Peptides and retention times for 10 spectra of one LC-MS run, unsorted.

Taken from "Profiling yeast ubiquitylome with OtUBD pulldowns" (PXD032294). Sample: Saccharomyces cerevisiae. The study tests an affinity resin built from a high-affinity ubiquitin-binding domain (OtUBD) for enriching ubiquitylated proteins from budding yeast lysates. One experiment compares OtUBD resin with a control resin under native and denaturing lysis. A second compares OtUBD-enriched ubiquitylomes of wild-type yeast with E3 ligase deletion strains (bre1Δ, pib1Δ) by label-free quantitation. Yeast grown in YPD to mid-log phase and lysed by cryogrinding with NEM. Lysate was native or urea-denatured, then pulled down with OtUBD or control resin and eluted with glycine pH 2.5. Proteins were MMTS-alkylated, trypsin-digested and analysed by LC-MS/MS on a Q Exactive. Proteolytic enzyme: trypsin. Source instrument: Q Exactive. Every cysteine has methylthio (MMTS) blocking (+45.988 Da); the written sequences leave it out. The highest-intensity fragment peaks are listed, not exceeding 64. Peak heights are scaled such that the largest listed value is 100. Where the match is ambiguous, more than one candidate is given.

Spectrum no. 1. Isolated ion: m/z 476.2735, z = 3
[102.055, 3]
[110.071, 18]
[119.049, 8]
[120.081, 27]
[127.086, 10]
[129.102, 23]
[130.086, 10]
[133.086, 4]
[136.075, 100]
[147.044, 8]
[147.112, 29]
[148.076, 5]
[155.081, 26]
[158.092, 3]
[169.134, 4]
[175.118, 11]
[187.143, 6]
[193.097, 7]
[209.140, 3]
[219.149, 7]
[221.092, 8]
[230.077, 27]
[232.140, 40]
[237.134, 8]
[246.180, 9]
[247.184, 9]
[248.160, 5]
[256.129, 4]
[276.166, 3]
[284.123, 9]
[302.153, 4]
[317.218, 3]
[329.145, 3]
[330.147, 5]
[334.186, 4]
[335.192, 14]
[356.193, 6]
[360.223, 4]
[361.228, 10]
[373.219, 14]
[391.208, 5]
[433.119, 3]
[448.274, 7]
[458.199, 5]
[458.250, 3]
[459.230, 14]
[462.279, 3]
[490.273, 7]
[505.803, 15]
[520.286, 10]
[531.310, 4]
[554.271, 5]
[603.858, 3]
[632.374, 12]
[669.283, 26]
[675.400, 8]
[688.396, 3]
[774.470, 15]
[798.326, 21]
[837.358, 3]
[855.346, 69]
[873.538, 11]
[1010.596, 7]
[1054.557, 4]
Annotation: y1 +K 147.112, y2 +T 248.160, y3 +S 335.192, y4 +L 448.274, y6 +NL 675.400, y7 +V 774.470, y8 +V 873.538, y9 +H 1010.596, y9(2+) 505.803, y11(2+) +PV 603.858, y12(2+) +G 632.374, b2 +YG 221.092, b5 +PVH 554.271, b9(2+) 490.273, y1-H2O 129.102, y1-NH3 130.086, a2 193.097, int(PVH) 334.186, int(GPVH) 391.208, imm. H 110.071, imm. Y 136.075
Putative IDs:
  YGPVHVVNLLSTK: secure
Elution time: 104.1 minutes

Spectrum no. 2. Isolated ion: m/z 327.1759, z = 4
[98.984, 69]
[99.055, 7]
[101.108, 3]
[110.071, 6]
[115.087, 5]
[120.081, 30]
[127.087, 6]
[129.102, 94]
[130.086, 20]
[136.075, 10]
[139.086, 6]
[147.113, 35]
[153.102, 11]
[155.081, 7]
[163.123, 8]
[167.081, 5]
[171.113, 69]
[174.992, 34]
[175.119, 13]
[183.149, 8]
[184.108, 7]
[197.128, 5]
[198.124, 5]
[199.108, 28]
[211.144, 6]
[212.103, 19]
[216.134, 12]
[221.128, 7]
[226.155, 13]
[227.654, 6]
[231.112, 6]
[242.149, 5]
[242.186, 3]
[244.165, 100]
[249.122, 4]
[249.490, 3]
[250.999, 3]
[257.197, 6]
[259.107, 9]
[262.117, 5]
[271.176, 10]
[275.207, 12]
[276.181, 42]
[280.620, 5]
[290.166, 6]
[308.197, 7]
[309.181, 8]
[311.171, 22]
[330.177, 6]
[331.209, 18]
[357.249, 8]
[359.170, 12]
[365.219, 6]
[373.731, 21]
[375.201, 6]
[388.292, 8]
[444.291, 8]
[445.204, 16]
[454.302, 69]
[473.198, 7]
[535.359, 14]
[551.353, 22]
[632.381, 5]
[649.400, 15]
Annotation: y1 +K 147.113, y2 +K 275.207, y3 +L 388.292, y4 +F 535.359, y5 +N 649.400, y6(2+) +P 373.731, y6(3+) 249.490, b2 +SK 216.134, b3 +N 330.177, b4 +D 445.204, b5(2+) +D 280.620, y1-H2O 129.102, y1-NH3 130.086, y2-H2O 257.197, y5-NH3 632.381, y6-NH3(2+) 365.219, b2-H2O 198.124, b2-NH3 199.108, int(PNF) 359.170, int(NFL) 375.201, int(KNDD) 473.198, imm. K 101.108, imm. F 120.081
Putative IDs:
  SKNDDPNFLKK: secure
Elution time: 40.5 minutes

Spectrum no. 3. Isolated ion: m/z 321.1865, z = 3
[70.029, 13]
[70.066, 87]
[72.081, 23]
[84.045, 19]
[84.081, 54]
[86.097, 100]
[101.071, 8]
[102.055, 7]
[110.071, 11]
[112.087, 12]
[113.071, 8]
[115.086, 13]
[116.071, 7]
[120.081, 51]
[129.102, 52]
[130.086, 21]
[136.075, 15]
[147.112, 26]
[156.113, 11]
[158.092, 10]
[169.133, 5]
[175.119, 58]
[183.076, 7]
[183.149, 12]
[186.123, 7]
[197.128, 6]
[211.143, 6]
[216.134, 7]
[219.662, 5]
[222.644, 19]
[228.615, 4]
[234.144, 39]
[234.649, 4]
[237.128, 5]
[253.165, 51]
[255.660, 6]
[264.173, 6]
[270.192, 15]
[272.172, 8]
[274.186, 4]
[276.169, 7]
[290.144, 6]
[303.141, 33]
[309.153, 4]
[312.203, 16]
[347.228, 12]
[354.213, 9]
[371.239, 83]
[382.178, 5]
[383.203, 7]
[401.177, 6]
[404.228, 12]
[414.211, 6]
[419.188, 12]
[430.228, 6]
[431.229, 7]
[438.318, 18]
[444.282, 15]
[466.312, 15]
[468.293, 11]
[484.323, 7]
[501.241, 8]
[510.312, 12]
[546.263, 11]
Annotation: y1 +K 147.112, y2 +S 234.144, y3 +I 347.228, y4 +P 444.282, y4(2+) 222.644, b2 +FK 276.169, b3 +Q 404.228, y1-H2O 129.102, y1-NH3 130.086, y2-H2O 216.134, b4-NH3 501.241, imm. P 70.066, imm. Q-NH3 84.045, imm. K-NH3 84.081, imm. L/I 86.097, imm. Q 101.071, imm. F 120.081
Putative IDs:
  FKQNPISK: secure
Elution time: 34.2 minutes

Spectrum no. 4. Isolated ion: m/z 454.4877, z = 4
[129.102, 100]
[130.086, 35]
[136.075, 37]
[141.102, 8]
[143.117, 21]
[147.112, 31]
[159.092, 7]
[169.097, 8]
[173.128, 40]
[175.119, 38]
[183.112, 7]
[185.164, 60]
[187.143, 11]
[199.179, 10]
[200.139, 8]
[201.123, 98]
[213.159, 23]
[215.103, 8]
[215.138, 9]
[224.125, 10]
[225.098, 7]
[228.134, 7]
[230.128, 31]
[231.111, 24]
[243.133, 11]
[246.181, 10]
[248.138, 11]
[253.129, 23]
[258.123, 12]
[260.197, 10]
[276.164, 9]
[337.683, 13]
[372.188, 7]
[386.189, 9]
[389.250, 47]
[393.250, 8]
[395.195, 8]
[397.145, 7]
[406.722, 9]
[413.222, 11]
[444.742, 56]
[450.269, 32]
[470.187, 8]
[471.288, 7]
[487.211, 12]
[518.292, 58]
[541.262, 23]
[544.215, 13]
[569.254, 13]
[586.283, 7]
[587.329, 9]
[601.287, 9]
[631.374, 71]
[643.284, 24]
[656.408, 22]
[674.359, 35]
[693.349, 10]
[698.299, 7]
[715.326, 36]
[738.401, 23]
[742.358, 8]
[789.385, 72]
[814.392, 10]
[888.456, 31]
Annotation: y1 +K 147.112, y2 +V 246.181, y3 +F 393.250, y4 +G 450.269, y5 +H 587.329, y6 +S 674.359, y6(2+) 337.683, y7 +D 789.385, y7(2+) 395.195, y8 +V 888.456, b5 601.287, b6 +N 715.326, b7 +V 814.392, y1-H2O 129.102, y1-NH3 130.086, y7-H2O(2+) 386.189, b6-NH3 698.299, a2 201.123, int(DSHG) 397.145, int(KDEN) 487.211
Putative IDs:
  DIKDENVIVDSHGFVK: secure
Elution time: 90.2 minutes

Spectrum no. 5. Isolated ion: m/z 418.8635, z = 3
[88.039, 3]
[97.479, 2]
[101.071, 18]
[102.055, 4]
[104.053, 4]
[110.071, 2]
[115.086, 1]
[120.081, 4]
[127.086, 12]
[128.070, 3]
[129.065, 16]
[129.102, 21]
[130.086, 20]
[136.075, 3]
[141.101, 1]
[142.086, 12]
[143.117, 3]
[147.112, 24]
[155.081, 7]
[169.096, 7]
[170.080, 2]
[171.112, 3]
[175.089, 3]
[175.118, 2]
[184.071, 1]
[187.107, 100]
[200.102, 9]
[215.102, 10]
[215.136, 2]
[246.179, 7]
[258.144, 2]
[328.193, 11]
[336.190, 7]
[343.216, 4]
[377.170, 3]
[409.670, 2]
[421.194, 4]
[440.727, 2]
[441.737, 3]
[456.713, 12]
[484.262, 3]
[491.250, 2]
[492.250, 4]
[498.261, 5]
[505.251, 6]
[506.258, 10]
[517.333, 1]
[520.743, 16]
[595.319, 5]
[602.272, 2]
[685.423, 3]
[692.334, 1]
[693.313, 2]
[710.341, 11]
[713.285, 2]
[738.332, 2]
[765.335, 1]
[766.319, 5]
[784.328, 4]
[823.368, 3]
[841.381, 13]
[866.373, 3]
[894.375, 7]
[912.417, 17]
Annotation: y1 +K 147.112, y4 +RYE 595.319, y5 +D 710.341, y6 +M 841.381, y6(2+) 421.194, y7 +A 912.417, y7(2+) 456.713, y9(2+) +GA 520.743, b2 +DV 215.102, y1-H2O 129.102, y1-NH3 130.086, y2-H2O 258.144, y5-H2O 692.334, y5-NH3 693.313, y6-H2O 823.368, a1 88.039, a2 187.107, int(GA-CO) 101.071, int(GA) 129.065, int(GAA) 200.102, imm. E 102.055, imm. M 104.053, imm. Y 136.075
Putative IDs:
  DVGAAMDRYEK: secure
Elution time: 52.5 minutes

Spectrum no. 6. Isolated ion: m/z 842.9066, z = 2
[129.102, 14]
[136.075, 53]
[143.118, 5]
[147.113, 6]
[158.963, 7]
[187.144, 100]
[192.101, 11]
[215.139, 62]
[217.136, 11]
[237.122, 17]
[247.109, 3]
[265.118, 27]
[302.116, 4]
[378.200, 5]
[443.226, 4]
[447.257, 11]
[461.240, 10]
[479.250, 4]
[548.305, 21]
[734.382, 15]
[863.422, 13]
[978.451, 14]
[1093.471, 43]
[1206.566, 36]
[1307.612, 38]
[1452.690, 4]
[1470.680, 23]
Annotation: y1 +K 147.113, y4 +NSV 447.257, y5 +T 548.305, y6 +W 734.382, y7 +E 863.422, y8 +D 978.451, y9 +D 1093.471, y10 +L 1206.566, y11 +T 1307.612, y12 +Y 1470.680, b2 +TL 215.139, b3 +Y 378.200, b4 +T 479.250, y1-H2O 129.102, b4-H2O 461.240, a2 187.144, int(YT-CO) 237.122, int(YT-H2O) 247.109, int(YT) 265.118, imm. Y 136.075
Putative IDs:
  TLYTLDDEWTNSVK: secure
Elution time: 120.4 minutes

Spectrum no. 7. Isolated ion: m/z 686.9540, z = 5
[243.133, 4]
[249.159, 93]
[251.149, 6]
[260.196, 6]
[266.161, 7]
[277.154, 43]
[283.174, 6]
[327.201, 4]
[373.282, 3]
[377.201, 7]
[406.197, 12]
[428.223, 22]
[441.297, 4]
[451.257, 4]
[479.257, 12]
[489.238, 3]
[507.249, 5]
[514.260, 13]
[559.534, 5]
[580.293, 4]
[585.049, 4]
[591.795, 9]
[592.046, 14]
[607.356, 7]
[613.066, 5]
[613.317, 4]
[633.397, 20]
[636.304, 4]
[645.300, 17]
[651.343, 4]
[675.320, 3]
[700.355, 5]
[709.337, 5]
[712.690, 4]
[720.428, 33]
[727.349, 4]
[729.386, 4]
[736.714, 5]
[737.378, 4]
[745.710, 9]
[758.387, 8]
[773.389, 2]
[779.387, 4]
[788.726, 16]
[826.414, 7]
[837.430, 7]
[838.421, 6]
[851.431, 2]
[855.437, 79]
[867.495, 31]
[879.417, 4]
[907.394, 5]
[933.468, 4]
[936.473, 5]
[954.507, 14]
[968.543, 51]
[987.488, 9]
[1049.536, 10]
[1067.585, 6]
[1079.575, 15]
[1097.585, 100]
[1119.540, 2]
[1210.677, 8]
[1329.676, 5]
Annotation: y3 +TEK 377.201, y4 +H 514.260, y5 +M 645.300, y6 +I 758.387, y7 +P 855.437, y7(2+) 428.223, y8 +V 954.507, y9 +I 1067.585, y16(2+) 987.488, b4 479.257, b5 +K 607.356, b9(2+) 580.293, b10(3+) +G 406.197, b11 +I 1329.676, b12(2+) +K 729.386, b17(2+) 1049.536, b18(3+) +H 745.710, b19(3+) +E 788.726, b20(3+) +I 826.414, y7-H2O 837.430, y7-NH3 838.421
Putative IDs:
  DLLHKPEYYGIKPEWIDHEIVPIMHTEK: secure
Probably mixed in: YLETFSPYLLK, 2+, precursor 687.37. Ions: y2 260.196, b2 277.154, y3 373.282, y5 633.397, y6 720.428, y7 867.495, y8 968.543, y9 1097.585
Elution time: 136.5 minutes

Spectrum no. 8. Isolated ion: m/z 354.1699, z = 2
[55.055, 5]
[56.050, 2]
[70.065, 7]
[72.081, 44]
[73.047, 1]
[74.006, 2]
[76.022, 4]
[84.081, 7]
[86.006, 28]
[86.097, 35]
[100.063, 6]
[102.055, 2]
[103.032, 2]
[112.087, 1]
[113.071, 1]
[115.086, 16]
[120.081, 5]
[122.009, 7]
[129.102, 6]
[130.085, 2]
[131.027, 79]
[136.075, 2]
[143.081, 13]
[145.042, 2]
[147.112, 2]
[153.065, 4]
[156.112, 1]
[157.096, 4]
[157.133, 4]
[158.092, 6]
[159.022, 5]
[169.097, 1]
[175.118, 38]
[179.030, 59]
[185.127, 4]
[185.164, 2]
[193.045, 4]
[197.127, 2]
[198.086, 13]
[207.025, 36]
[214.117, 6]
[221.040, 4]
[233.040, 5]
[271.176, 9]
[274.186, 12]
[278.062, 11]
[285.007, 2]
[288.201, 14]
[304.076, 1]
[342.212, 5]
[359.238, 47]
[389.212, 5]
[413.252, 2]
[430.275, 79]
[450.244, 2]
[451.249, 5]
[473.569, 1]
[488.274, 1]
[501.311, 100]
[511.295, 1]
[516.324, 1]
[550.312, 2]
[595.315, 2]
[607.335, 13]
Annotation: y1 +R 175.118, y2 +L 288.201, y3 +A 359.238, y4 +A 430.275, y5 +A 501.311, b2 +GC 207.025, b3 +A 278.062, y1-NH3 158.092, y2-NH3 271.176, y3-NH3 342.212, y4-NH3 413.252, a2 179.030, int(AA-CO) 115.086, int(AA) 143.081, int(AL-CO) 157.133, int(AL) 185.127, int(CA-CO) 193.045, int(AAA) 214.117, int(CA) 221.040, imm. L/I 86.097, imm. R-NH3 112.087
Putative IDs:
  GCAAALR: secure
Elution time: 49.6 minutes

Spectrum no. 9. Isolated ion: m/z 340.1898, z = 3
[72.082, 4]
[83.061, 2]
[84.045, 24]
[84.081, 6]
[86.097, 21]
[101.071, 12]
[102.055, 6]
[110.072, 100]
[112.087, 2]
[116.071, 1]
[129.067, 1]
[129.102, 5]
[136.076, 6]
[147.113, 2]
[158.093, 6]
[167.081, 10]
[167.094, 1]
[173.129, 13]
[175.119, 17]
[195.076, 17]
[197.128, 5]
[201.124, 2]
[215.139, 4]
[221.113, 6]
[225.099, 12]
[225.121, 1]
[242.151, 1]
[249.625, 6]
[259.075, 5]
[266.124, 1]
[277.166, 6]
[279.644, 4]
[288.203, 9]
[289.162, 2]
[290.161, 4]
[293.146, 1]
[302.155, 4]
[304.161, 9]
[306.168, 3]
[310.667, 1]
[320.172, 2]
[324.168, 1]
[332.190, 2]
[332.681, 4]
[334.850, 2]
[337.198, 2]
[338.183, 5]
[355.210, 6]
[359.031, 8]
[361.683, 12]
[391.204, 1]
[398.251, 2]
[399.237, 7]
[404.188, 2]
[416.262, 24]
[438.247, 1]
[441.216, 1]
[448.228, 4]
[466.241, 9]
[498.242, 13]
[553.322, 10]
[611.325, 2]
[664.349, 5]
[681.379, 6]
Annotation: y1 +R 175.119, y2 +I 288.203, y3 +Q 416.262, y4 +H 553.322, y4(2+) 277.166, y5 +Q 681.379, b2 +HS 225.099, b3 +L 338.183, b4 +Q 466.241, b5(2+) +H 302.155, y1-NH3 158.093, y3-H2O 398.251, y3-NH3 399.237, y5-NH3 664.349, y5-NH3(2+) 332.681, b3-H2O 320.172, b4-H2O 448.228, b5-H2O(2+) 293.146, a4 438.247, int(SL-CO) 173.129, int(SL) 201.124, int(LQ) 242.151, int(QH) 266.124, imm. Q-NH3 84.045, imm. L/I 86.097, imm. Q 101.071, imm. H 110.072, imm. R-NH3 112.087
Putative IDs:
  HSLQHQIR: secure
Elution time: 23.6 minutes

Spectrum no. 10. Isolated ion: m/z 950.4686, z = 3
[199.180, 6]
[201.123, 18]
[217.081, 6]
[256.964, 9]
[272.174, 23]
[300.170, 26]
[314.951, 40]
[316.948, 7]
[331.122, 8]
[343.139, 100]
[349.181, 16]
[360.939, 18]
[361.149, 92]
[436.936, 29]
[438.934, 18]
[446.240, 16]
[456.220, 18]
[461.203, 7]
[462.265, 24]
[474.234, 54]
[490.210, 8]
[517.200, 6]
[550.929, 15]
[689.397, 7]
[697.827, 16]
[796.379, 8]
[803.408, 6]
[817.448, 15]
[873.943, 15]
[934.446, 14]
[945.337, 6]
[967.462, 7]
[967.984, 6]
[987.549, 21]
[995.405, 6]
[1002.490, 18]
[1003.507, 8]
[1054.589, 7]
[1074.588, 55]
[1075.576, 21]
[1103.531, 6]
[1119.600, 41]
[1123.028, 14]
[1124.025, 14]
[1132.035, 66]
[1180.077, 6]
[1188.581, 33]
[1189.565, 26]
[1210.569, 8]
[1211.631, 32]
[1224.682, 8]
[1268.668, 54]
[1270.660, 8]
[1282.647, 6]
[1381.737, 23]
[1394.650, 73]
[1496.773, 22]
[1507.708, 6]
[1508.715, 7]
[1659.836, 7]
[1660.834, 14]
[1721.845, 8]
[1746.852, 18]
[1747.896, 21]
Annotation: y3 +SSR 349.181, y4 +L 462.265, y6 +QV 689.397, y7 +Q 817.448, y9 +GI 987.549, y10 +S 1074.588, y11 +H 1211.631, y12 +G 1268.668, y13 +L 1381.737, y14 +D 1496.773, y15 +Y 1659.836, y16 +S 1746.852, y16(2+) 873.943, y18(2+) +AW 1002.490, y21(2+) +GSD 1132.035, y22(2+) +I 1188.581, b3 +SSW 361.149, b4 +L 474.234, b10 1103.531, y21-H2O(2+) 1123.028, y22-NH3(2+) 1180.077, b3-H2O 343.139, b4-H2O 456.220, a4 446.240, int(LS) 201.123, int(WL-CO) 272.174, int(WL) 300.170, int(GSDA) 331.122, y15+i 1660.834
Putative IDs:
  SSWLIGSDAWSYDLGHSGIQQVLSSR: secure
Elution time: 158.5 minutes